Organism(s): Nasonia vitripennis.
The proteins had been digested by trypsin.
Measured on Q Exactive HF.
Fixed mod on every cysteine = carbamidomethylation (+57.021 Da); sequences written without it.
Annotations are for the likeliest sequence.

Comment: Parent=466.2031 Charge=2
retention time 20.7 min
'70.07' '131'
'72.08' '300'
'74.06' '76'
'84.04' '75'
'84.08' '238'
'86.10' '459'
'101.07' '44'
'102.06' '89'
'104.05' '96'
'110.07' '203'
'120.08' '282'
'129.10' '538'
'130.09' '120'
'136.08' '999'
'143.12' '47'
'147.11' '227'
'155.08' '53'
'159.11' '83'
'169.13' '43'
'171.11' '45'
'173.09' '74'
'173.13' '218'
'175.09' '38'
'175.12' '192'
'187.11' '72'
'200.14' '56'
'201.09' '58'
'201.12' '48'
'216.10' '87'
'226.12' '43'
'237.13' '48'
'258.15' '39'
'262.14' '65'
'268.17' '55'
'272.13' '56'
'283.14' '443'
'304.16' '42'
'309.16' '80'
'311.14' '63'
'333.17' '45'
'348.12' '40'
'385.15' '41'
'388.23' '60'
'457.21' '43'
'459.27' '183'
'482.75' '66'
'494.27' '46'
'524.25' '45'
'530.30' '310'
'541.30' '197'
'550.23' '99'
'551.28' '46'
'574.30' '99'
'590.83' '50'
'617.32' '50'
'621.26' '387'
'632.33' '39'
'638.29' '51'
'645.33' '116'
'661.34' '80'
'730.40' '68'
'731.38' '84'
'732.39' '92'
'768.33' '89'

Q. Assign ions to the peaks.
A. 147.11 y1, 262.14 y2, 333.17 y3, 550.23 y5, 621.26 y6, 768.33 y7, 311.14 b2, 129.10 y1-H2O, 130.09 y1-NH3, 283.14 a2, 84.08 imm(K-NH3), 120.08 imm(F), 136.08 imm(Y)

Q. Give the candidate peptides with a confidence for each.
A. YFAGCADK - 0.99

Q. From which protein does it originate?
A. Aldehyde dehydrogenase domain-containing protein (100119724, A0A7M7QAD0), residues 126 to 133.

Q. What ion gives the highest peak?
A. The signal at m/z 136.08 corresponds to imm(Y), namely the immonium ion of tyrosine.

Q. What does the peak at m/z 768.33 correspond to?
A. The ion observed at m/z 768.33 is y7. It represents the last 7 residues (FAGCADK), charge 1+.

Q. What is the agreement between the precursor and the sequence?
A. Calc. m/z 466.2026, error +1.2 ppm.